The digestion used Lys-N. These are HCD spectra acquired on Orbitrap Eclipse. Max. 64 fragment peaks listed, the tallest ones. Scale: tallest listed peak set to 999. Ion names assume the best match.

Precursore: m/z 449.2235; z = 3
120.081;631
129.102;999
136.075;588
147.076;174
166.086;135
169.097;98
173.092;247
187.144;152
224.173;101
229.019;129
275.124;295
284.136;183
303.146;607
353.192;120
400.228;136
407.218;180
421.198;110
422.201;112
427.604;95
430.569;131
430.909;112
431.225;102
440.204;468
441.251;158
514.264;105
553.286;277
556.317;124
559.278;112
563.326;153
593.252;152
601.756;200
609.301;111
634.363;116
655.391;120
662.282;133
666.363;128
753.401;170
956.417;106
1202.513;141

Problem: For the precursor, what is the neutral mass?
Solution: The value is 1344.649 Da, the product of (m/z − 1.00728) and 3.

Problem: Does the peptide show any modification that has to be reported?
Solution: Yes. Modification(s): oxidation on M4.

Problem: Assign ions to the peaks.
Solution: 166.086: y1, 303.146: y2, 440.204: y3, 553.286: y4, 666.363: y5, 753.401: y6, 593.252: b5, 662.282: b6-H2O, 120.081: imm(F)

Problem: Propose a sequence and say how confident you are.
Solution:
1. KTSM[+15.9949]ESLIHHF [almost certain, 99%]